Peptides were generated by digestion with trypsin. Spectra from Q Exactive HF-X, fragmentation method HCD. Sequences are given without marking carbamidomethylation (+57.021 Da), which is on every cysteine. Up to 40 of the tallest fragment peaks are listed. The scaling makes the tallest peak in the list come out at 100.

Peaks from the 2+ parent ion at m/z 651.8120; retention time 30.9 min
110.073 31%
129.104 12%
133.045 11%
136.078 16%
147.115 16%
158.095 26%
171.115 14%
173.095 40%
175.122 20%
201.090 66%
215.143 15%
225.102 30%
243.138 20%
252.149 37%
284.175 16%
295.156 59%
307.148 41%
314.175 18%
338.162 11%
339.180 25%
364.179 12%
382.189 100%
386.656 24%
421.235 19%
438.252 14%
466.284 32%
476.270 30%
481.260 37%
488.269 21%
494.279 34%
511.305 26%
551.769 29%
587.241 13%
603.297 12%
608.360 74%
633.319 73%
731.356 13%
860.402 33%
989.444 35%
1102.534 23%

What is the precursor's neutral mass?
Taking the proton mass 1.00728 off the m/z and then multiplying by 2 gives 1301.609 Da.

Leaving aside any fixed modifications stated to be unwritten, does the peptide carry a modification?
No.

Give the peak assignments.
- 147.115: y1 +K
- 284.175: y2 +H
- 488.269: y4 +GF
- 603.297: y5 +D
- 731.356: y6 +Q
- 860.402: y7 +E
- 989.444: y8 +E
- 1102.534: y9 +L
- 551.769: y9++
- 201.090: b2 +AE
- 314.175: b3 +L
- 129.104: y1-H2O
- 173.095: a2
- 110.073: imm. H

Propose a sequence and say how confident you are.
AELEEQDGFHK, probability 0.99

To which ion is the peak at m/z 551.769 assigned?
m/z 551.769 is labelled y9++, which refers to the last 9 residues (LEEQDGFHK), charge 2+.

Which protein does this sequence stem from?
Regulatory protein RecX (recX, A0AAW9JYA9, Carnobacterium maltaromaticum), residues 68 to 78.

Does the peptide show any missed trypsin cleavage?
Missed cleavages: none.